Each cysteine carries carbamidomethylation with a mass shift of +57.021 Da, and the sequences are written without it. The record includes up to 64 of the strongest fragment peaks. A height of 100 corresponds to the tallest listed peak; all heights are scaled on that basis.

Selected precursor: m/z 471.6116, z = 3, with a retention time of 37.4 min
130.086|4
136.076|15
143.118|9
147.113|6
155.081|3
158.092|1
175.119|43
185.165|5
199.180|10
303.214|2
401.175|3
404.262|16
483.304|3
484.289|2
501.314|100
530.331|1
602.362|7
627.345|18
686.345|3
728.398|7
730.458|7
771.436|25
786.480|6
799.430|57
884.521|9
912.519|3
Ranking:
* LIERN(deam)TAIPTKR (confidence 98%)
PTMs: deamidation on N5 | Elemental formula: C61H109N19O19 | Mass error: -1.2 ppm | Share of listed intensity explained: 83% | Backbone bonds with an ion: 7 of 11 | Measured neutral mass: 1411.813 Da | Order not shown by the fragments: L1-N5
Annotated peaks: 158.092: y1-NH3; 175.119: y1; 199.180: a2; 303.214: y2; 401.175: int. ERN(deam); 404.262: y3; 483.304: y4-H2O; 484.289: y4-NH3; 501.314: y4; 627.345: b5; 728.398: b6; 771.436: a7; 786.480: y7; 799.430: b7; 884.521: a8; 912.519: b8

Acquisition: The sample was digested using trypsin. Measured on Q Exactive.